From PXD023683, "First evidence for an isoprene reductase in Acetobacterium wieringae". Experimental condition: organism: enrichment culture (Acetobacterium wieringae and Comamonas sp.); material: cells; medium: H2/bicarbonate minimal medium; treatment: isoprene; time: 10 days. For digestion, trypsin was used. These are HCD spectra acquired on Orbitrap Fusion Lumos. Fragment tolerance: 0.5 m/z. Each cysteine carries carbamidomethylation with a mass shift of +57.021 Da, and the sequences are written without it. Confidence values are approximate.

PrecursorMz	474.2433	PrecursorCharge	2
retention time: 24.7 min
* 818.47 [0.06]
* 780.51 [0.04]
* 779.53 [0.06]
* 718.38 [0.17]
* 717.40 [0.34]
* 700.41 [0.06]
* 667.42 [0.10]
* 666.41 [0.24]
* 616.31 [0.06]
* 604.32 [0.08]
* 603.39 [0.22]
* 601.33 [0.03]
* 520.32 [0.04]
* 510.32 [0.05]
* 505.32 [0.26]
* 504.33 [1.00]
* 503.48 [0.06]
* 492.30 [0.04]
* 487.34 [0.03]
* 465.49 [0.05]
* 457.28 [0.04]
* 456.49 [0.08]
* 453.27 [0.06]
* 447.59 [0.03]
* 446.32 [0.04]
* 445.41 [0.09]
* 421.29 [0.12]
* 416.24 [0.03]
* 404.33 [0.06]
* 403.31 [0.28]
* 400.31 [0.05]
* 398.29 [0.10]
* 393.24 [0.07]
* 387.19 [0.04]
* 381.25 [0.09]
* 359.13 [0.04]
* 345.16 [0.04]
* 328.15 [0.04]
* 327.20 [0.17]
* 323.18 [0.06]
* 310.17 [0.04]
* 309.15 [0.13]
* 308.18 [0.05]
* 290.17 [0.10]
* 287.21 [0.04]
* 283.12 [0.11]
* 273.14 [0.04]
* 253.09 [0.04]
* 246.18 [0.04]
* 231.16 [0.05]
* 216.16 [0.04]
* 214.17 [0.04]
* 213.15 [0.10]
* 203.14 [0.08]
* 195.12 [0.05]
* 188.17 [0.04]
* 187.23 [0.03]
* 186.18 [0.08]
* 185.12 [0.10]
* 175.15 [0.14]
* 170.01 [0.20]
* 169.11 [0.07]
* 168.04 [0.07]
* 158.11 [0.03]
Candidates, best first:
- ETNVTLDR	0.99
Mods: none; Molecular formula: C38H66N12O16; Precursor error: +0.1 ppm; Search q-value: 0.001; Neutral mass: 946.472 Da
Peak assignments:
mz,ion
158.11,y1-17
175.15,y1
203.14,a2
213.15,b2-18
231.16,b2
273.14,y2-17
290.17,y2
327.20,b3-18
345.16,b3
403.31,y3
404.33,y3 M+1
416.24,a4
487.34,y4-17
504.33,y4
505.32,y4 M+1
603.39,y5
604.32,y5 M+1
700.41,y6-17
717.40,y6
718.38,y6 M+1
818.47,y7